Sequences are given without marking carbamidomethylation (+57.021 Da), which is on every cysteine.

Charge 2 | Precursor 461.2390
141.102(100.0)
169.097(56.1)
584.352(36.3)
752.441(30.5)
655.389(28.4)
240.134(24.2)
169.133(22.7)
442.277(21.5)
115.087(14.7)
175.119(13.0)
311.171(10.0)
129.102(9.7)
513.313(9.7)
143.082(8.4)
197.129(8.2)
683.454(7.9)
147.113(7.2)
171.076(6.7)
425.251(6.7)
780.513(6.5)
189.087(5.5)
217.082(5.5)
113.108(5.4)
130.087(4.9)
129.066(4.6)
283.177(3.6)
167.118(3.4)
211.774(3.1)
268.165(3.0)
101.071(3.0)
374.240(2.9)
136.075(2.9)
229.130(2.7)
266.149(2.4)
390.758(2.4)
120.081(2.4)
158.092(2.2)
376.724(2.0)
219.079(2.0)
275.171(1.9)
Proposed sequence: TDSMIVQK
Assignment confidence: 0.90
Modified residues: none | Mass error: -0.3 ppm | Matched intensity: 8% | Taxon: Cupriavidus necator | Measured neutral mass: 920.463 Da | Stretches of unproven order: T1-D2, S3-I5
Fragment ions: y1-H2O at 129.102 | y1 at 147.113 | a2 at 189.087 | b2 at 217.082 | y1-NH3 at 130.087 | Imm-Q at 101.071 | y3 at 374.240 | y2 at 275.171

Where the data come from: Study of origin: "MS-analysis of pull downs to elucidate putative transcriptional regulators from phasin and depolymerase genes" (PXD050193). Sample organism: Cupriavidus necator H16. Proteins were subjected to digestion with trypsin. The instrument in this experiment was Q Exactive HF. Where isotope peaks gave a fragment's charge, it was converted to its singly charged m/z.